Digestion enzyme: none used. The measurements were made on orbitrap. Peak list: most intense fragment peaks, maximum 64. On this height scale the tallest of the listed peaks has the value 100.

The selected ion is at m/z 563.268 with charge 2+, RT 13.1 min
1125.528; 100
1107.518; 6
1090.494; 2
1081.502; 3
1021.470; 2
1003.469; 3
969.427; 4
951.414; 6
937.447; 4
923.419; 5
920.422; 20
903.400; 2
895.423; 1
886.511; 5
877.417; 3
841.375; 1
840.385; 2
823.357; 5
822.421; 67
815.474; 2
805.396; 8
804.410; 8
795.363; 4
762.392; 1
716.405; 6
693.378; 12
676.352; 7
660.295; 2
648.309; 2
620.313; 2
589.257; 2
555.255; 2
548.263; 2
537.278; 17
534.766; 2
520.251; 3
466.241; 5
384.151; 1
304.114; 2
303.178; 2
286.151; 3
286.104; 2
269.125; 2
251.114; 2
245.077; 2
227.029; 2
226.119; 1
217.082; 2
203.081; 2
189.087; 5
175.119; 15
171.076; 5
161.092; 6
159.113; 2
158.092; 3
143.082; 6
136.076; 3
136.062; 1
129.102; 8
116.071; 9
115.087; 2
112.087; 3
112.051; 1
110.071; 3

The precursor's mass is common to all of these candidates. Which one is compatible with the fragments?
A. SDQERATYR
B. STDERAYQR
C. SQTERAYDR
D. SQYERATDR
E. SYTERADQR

STDERAYQR, candidate B. Matched ions (b and y): 2 for A, 13 for B, 2 for C, 2 for D and 4 for E.

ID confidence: very high
Matched peaks: 175.119 -> y1, 303.178 -> y2, 466.241 -> y3, 537.278 -> y4, 693.378 -> y5, 822.421 -> y6, 937.447 -> y7, 189.087 -> b2, 304.114 -> b3, 589.257 -> b5, 660.295 -> b6, 823.357 -> b7, 951.414 -> b8, 158.092 -> y1-NH3, 286.151 -> y2-NH3, 520.251 -> y4-NH3, 676.352 -> y5-NH3, 804.410 -> y6-H2O, 805.396 -> y6-NH3, 920.422 -> y7-NH3, 1021.470 -> y8-NH3, 171.076 -> b2-H2O, 286.104 -> b3-H2O, 161.092 -> a2, 795.363 -> a7, 923.419 -> a8, 1125.528 -> precursor, 217.082 -> int. TD, 245.077 -> int. DE, 112.087 -> imm R-NH3, 136.076 -> imm Y